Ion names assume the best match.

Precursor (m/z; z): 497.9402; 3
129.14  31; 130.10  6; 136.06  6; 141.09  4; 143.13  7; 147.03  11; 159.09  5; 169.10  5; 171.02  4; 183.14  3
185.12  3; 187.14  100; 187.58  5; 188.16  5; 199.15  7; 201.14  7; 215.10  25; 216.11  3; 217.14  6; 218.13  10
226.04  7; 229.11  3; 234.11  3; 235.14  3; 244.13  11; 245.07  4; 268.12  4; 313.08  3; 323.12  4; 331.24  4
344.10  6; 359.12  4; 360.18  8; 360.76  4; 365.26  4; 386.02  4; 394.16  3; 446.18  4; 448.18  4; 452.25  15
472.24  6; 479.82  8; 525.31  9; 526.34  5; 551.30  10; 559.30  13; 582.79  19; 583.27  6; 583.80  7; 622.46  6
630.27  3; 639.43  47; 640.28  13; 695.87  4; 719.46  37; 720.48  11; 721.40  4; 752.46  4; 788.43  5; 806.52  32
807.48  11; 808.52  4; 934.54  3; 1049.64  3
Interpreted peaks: {"a2": 187.14, "y12²⁺": 639.43, "y7": 719.46, "y8": 806.52, "y1-H2O": 129.14, "b2": 215.10, "y11²⁺": 582.79, "y4": 452.25, "y1": 147.03, "y8 isotope": 807.48, "y7 isotope": 720.48, "y2": 218.13, "y5": 551.30, "y10²⁺": 525.31, "y7²⁺": 360.18, "y2-NH3": 201.14, "y6": 622.46, "y8-H2O": 788.43, "y3": 365.26, "y13²⁺": 695.87, "y9": 934.54, "y3²⁺": 183.14, "y10": 1049.64}
Match: TLIDDKSPAVSFAK
Confidence: confident
PTMs: none
Chemical formula: C67H110N16O22
Calculated mass: 1490.7981 Da
Matched intensity: 66%
Bond coverage: 13 of 13
Order not fixed by the main ion series: none

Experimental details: Species: Arabidopsis thaliana. Sample details: material: seedlings (2-week-old); extract: anti-GFP immunoprecipitate. The digestion used trypsin. The data come from Orbitrap Fusion. Fragment masses are of low resolution, good to about 0.5 m/z.